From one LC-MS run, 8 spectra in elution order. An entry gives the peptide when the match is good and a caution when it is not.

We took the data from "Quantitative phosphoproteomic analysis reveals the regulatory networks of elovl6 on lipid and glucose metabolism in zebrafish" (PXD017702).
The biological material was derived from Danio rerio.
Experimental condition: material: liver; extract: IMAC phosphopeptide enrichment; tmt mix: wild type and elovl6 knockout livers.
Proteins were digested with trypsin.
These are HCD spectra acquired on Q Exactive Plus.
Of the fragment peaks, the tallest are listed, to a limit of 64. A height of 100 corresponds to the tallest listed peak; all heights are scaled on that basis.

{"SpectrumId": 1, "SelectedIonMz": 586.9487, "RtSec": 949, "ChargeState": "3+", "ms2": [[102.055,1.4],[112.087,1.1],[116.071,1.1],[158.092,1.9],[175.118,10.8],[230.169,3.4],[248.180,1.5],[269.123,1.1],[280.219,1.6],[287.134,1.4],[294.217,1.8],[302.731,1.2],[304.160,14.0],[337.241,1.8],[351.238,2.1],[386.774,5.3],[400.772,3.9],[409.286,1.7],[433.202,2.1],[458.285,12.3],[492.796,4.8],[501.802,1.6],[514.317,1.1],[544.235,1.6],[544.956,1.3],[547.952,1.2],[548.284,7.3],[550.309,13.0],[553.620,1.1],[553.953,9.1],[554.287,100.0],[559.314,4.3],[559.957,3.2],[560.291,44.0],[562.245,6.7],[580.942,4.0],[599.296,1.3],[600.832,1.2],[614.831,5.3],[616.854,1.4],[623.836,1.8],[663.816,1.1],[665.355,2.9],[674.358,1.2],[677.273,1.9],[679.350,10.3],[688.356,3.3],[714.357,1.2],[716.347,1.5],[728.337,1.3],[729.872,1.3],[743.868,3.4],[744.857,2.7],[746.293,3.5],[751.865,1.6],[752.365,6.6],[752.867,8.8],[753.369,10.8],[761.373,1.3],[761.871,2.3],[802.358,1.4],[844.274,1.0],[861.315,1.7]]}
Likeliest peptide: [TMT6plex]-K[TMT6plex]NVDS[Phospho]DEEER (prob. 99%)
Calculated mass: 1757.8239 Da
Species: Danio rerio
Explained peaks: {"102.055": "imm(E)", "112.087": "imm(R-NH3)", "158.092": "y1-NH3", "175.118": "y1", "230.169": "intact tag", "287.134": "y2-NH3", "294.217": "b1++", "304.160": "y2", "351.238": "b2++", "400.772": "b3++", "433.202": "y3", "458.285": "b4++", "492.796": "b5-H3PO4++", "544.235": "y4-H2O", "550.309": "b6-H3PO4++", "554.287": "prec-H3PO4+++", "562.245": "y4", "580.942": "prec-H2O+++", "599.296": "b6++", "614.831": "b7-H3PO4++", "663.816": "b7++", "677.273": "y5", "679.350": "b8-H3PO4++", "728.337": "b8++", "743.868": "b9-H3PO4++", "746.293": "y6-H3PO4", "844.274": "y6", "861.315": "y7-H3PO4"}

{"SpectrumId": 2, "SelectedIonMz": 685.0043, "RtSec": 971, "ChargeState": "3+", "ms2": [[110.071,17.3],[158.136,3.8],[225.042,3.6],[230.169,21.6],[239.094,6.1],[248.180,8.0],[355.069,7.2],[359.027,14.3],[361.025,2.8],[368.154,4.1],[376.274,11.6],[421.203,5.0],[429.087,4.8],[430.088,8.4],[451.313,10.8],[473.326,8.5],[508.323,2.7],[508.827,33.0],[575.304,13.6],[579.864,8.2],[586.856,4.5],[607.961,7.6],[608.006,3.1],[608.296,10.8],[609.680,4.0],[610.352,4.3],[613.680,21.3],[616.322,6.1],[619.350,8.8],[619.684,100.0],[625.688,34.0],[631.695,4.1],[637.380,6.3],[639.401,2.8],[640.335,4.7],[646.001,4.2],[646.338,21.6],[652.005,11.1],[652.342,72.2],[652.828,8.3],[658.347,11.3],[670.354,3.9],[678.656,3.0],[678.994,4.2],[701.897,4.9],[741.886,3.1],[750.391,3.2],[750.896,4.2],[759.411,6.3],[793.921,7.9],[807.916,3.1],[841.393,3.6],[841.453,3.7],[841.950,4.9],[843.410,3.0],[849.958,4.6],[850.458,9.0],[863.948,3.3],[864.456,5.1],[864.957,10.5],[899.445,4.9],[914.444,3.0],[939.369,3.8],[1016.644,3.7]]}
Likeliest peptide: [TMT6plex]-DRDS[Phospho]SS[Phospho]PAK[TMT6plex]DK[TMT6plex] (prob. 65%); alternatively [TMT6plex]-DRDS[Phospho]S[Phospho]SPAK[TMT6plex]DK[TMT6plex] (prob. 20%)
Species: Danio rerio
Explained peaks for the leading candidate: {"230.169": "intact tag", "376.274": "y1", "508.827": "y5++", "586.856": "y7-H3PO4++", "616.322": "b3", "652.342": "prec-H3PO4+++", "670.354": "y8-H3PO4++", "678.994": "prec-H2O+++", "939.369": "b6-H3PO4", "1016.644": "y5"}

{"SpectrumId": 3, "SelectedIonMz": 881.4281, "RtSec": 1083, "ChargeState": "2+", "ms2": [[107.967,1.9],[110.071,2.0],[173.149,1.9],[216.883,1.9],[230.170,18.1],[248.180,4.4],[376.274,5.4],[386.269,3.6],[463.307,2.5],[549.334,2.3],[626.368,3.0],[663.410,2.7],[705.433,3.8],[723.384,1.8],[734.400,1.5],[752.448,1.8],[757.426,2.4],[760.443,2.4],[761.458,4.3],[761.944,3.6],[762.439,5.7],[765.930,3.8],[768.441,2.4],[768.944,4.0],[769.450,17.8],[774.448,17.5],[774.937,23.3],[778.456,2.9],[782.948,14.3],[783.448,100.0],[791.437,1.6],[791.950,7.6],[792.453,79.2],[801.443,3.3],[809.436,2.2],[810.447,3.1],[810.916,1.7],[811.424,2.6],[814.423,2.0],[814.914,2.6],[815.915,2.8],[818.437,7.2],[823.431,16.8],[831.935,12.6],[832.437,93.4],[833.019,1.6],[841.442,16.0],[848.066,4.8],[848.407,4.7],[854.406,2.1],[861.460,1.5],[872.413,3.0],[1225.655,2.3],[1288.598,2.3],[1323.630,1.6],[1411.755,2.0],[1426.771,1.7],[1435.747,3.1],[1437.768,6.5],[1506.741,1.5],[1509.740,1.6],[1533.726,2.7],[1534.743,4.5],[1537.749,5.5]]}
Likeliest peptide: [TMT6plex]-RYRS[Phospho]PS[Phospho]YSK[TMT6plex] (prob. 95%)
Calculated mass: 1760.8418 Da
Species: Danio rerio
Explained peaks: {"230.170": "intact tag", "376.274": "y1", "386.269": "b1", "463.307": "y2", "549.334": "b2", "626.368": "y3", "705.433": "b3", "774.448": "b4-H3PO4", "832.437": "prec-H3PO4++", "872.413": "prec-H2O++", "1288.598": "b8-H3PO4"}

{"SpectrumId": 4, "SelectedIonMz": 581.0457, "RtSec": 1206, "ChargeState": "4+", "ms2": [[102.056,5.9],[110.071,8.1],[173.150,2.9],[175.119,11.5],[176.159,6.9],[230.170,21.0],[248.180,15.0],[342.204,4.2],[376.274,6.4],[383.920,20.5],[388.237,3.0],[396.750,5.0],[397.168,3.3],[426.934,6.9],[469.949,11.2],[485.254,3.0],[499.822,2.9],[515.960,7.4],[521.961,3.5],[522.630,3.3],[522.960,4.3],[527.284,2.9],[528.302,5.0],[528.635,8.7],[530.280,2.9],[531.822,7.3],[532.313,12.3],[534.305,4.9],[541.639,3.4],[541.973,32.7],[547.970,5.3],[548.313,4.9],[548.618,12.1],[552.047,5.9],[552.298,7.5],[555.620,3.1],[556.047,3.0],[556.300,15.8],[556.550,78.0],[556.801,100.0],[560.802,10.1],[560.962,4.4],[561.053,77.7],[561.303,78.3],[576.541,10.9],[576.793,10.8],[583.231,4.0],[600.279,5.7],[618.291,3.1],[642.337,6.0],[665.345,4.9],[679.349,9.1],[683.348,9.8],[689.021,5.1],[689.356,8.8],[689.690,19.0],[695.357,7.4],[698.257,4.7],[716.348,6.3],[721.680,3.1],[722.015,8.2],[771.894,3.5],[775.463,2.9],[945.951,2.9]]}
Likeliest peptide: [TMT6plex]-S[Phospho]ADDSEEEK[TMT6plex]PYK[TMT6plex]R (prob. 98%)
Calculated mass: 2320.1557 Da
Species: Danio rerio
Explained peaks: {"102.056": "imm(E)", "175.119": "y1", "230.170": "intact tag", "383.920": "y5+++", "388.237": "y4-NH3++", "396.750": "y4++", "397.168": "b1", "426.934": "y6+++", "469.949": "y7+++", "485.254": "b3-H3PO4", "541.973": "y9+++", "556.550": "prec-H3PO4++++", "556.801": "prec-H3PO4++++ iso1", "576.541": "prec-H2O++++", "576.793": "prec-NH3++++", "583.231": "b3", "600.279": "b4-H3PO4", "642.337": "y12+++", "698.257": "b4", "716.348": "b12+++", "775.463": "y4-NH3"}

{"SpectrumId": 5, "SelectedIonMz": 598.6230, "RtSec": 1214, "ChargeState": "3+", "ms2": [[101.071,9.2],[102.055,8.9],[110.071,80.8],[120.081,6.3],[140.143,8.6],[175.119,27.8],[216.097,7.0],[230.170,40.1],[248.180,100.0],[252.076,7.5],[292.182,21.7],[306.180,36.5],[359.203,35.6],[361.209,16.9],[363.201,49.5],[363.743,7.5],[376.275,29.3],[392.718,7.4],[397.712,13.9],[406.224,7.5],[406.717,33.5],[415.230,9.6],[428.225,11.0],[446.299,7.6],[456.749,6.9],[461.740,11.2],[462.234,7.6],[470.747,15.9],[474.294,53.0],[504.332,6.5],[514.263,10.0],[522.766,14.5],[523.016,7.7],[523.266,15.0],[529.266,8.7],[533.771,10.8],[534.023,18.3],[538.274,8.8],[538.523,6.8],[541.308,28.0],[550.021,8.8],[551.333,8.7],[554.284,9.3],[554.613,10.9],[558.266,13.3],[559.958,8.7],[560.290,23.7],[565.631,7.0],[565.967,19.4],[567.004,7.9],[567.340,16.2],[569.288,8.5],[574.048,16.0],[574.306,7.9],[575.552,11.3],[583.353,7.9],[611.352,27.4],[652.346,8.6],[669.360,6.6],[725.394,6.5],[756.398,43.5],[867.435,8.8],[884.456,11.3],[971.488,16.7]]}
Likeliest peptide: [TMT6plex]-MLHNSQSQLS[Phospho]PSR (prob. 99%)
Calculated mass: 1792.8494 Da
Species: Danio rerio
Explained peaks: {"101.071": "imm(Q)", "110.071": "imm(H)", "175.119": "y1", "216.097": "int(SQ)", "230.170": "intact tag", "306.180": "b3++", "359.203": "y3", "361.209": "b1", "363.201": "b4++", "397.712": "b5-H2O++", "406.717": "b5++", "428.225": "y4-H3PO4", "446.299": "a2", "461.740": "b6-H2O++", "462.234": "b6-NH3++", "470.747": "b6++", "474.294": "b2", "514.263": "b7++", "541.308": "y5-H3PO4", "565.967": "prec-H3PO4+++", "569.288": "b8-H2O++", "583.353": "a3", "611.352": "b3", "669.360": "y6-H3PO4", "725.394": "b4", "756.398": "y7-H3PO4", "884.456": "y8-H3PO4", "971.488": "y9-H3PO4"}

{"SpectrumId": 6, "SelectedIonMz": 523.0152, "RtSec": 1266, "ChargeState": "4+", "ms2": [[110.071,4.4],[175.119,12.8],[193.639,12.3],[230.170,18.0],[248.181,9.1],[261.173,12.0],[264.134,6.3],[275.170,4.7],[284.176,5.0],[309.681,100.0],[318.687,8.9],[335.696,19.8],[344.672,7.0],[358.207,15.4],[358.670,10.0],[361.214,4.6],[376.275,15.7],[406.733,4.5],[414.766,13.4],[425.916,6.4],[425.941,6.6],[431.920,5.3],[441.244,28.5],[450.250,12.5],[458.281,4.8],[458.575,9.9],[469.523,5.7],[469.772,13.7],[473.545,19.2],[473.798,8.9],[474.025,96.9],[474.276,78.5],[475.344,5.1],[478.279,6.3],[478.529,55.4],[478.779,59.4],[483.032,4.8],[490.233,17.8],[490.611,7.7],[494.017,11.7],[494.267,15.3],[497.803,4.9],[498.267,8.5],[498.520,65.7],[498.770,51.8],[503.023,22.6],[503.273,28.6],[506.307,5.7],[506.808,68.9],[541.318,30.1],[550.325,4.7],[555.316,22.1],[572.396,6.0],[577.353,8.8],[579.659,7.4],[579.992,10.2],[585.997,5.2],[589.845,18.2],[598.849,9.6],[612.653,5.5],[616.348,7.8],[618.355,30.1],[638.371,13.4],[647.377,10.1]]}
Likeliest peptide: [TMT6plex]-RYS[Phospho]PPS[Phospho]PSPAQK[TMT6plex]R (prob. 75%); alternatively [TMT6plex]-RYS[Phospho]PPSPS[Phospho]PAQK[TMT6plex]R (prob. 25%)
Species: Danio rerio
Explained peaks for the leading candidate: {"175.119": "y1", "193.639": "b1++", "230.170": "intact tag", "275.170": "b2++", "309.681": "b3-H3PO4++", "358.207": "b4-H3PO4++", "358.670": "b3++", "406.733": "b5-H3PO4++", "414.766": "y5++", "458.281": "y6++", "458.575": "y10+++", "490.233": "b6-H3PO4++", "497.803": "y7-H2O++", "498.520": "prec-H3PO4++++", "498.770": "prec-H3PO4++++ iso1", "506.808": "y7++", "541.318": "y8-H3PO4++", "589.845": "y9-H3PO4++", "618.355": "b3-H3PO4", "638.371": "y10-H3PO4++"}

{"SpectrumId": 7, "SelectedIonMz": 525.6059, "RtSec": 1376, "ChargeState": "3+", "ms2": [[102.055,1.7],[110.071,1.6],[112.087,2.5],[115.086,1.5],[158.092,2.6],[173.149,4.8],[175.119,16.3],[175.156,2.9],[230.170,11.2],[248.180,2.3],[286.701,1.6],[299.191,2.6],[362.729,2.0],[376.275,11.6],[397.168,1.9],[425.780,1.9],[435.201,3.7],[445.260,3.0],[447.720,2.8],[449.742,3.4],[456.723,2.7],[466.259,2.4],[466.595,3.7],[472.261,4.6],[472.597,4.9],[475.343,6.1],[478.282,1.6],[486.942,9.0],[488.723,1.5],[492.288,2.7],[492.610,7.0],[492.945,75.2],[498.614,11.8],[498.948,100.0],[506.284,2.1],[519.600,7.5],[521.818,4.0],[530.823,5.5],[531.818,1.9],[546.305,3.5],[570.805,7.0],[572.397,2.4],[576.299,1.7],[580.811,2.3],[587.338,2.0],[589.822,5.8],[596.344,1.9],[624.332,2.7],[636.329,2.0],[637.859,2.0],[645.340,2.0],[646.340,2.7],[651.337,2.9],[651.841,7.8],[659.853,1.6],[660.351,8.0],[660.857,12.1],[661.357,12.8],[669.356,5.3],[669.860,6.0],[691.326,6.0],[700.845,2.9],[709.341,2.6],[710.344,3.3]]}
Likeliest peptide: [TMT6plex]-S[Phospho]SGK[TMT6plex]LEMER (prob. 95%)
Calculated mass: 1573.7941 Da
Species: Danio rerio
Explained peaks: {"102.055": "imm(E)", "112.087": "imm(R-NH3)", "158.092": "y1-NH3", "175.119": "y1", "230.170": "intact tag", "397.168": "b1", "435.201": "y3", "449.742": "b4++", "492.945": "prec-H3PO4+++", "506.284": "b5++", "519.600": "prec-H2O+++", "521.818": "b6-H3PO4++", "546.305": "y7++", "570.805": "b6++", "580.811": "y8-H2O++", "587.338": "b7-H3PO4++", "589.822": "y8++", "636.329": "b7++", "700.845": "b8++"}

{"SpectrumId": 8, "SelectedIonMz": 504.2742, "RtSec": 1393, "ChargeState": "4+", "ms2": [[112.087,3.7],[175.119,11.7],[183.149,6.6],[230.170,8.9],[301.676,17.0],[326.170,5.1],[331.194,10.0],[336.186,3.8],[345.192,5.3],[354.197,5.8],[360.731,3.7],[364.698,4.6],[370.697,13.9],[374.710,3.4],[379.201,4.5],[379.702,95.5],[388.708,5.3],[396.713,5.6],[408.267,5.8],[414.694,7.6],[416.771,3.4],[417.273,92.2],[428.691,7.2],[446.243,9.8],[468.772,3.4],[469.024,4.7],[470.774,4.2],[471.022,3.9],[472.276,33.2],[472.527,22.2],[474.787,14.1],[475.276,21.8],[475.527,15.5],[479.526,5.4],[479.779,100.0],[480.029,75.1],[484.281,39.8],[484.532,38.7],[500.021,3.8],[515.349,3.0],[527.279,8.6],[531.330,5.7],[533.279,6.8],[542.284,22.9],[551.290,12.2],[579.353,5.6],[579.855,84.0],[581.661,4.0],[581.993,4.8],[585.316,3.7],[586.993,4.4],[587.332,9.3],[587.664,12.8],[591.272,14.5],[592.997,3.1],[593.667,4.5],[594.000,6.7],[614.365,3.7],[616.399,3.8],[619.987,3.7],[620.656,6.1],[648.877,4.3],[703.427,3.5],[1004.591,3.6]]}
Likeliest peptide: [TMT6plex]-TDRSS[Phospho]PIDLSTK[TMT6plex]R (prob. 95%)
Calculated mass: 2013.0662 Da
Species: Danio rerio
Explained peaks: {"112.087": "imm(R-NH3)", "175.119": "y1", "230.170": "intact tag", "301.676": "b3++", "326.170": "int(PID)", "336.186": "b4-H2O++", "345.192": "b4++", "360.731": "y4++", "379.702": "b5-H3PO4++", "408.267": "y5-H2O++", "417.273": "y5++", "428.691": "b5++", "446.243": "b2", "474.787": "y6++", "479.779": "prec-H3PO4++++", "480.029": "prec-H3PO4++++ iso1", "500.021": "prec-NH3++++", "515.349": "y2-NH3", "531.330": "y7++", "542.284": "b8-H3PO4++", "579.855": "y8++", "585.316": "b3-NH3", "591.272": "b8++", "614.365": "y9-H3PO4++", "616.399": "y3-NH3", "703.427": "y4-NH3"}